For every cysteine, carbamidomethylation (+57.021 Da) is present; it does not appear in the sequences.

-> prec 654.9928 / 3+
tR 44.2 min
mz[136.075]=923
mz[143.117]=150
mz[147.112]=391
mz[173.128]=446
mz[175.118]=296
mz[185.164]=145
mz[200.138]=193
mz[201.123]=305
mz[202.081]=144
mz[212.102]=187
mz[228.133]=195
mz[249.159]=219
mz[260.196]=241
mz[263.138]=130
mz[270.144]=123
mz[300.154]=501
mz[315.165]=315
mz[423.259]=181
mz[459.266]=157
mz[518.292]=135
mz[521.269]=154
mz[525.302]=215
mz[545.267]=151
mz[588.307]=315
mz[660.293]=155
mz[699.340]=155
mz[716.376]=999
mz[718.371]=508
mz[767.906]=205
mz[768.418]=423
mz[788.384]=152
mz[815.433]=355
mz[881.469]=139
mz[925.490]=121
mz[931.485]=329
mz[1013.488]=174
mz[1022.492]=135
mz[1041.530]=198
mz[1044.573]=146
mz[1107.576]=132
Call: ADIVYLCSPNNPTGAAATK [60%]; alternatively anything else [40%]
Fragment annotation: imm. Y = 136.075 | b3 = 300.154 | y1 = 147.112 | internal-AAAT = 315.165 | y11 = 1041.530 | y11(2+) = 521.269 | y6 = 518.292

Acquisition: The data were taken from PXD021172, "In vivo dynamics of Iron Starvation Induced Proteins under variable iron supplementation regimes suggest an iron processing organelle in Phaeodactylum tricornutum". In terms of species, the sample is from Phaeodactylum tricornutum. Digest: trypsin. Run on Q Exactive Plus.